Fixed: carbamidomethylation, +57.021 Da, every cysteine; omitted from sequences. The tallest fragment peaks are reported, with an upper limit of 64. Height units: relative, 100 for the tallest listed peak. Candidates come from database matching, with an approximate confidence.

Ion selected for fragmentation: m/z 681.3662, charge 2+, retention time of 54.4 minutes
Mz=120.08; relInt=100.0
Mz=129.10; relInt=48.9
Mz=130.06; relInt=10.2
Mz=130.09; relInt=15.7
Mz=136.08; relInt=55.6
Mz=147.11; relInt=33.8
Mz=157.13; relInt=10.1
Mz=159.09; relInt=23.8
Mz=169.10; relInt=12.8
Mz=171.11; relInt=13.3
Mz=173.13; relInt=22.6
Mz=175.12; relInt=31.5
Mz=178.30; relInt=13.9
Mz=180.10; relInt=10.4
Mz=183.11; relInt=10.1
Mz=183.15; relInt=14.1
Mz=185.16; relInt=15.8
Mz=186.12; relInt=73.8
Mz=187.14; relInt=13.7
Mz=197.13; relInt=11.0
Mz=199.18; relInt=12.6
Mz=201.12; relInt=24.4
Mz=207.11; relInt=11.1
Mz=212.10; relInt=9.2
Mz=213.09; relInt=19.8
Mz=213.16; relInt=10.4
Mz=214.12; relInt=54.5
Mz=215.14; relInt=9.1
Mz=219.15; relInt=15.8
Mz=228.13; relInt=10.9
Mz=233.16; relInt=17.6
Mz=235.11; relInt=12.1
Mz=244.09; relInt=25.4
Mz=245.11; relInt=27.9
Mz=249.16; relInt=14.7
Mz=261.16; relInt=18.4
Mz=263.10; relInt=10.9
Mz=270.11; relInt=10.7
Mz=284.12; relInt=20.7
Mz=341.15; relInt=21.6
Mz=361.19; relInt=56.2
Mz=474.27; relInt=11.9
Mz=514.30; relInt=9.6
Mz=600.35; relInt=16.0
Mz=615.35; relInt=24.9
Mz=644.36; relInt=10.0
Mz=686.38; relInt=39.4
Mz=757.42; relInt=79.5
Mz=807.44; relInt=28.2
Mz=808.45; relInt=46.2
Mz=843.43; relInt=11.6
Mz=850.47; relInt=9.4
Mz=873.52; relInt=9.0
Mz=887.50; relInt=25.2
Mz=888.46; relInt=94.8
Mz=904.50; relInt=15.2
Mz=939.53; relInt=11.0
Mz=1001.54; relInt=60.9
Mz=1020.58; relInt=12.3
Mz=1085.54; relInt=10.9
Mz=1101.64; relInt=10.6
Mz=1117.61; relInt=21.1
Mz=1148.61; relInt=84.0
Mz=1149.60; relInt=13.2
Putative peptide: NVFLMAATLRPE
Chance of being right: 99%
Close rivals: -
Formula: C61H100N16O17S; Monoisotopic mass: 1360.7173 Da; Mass error: +0.4 ppm; Bonds covered: 8 of 11; Specificity: one end was not made by the enzyme; Order not fixed by the main ion series: N1-V2, L9-R10, P11-E12
Peak annotations:
y2 245.11
y4 514.30
y5 615.35
y6 686.38
y7 757.42
y8 888.46
y9 1001.54
y10 1148.61
b2 214.12
b3 361.19
b4 474.27
b10 1117.61
a2 186.12
TL-28 internal 187.14
TL-18 internal 197.13
TL internal 215.14
FL-28 internal 233.16
FL internal 261.16
imm F 120.08

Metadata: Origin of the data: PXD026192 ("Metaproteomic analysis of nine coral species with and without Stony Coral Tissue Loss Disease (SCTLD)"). Conditions of this sample: organism: Meandrina meandrites; material: coral nubbin (tissue with skeleton). Digestion enzyme: trypsin. Spectra from Orbitrap Fusion Lumos.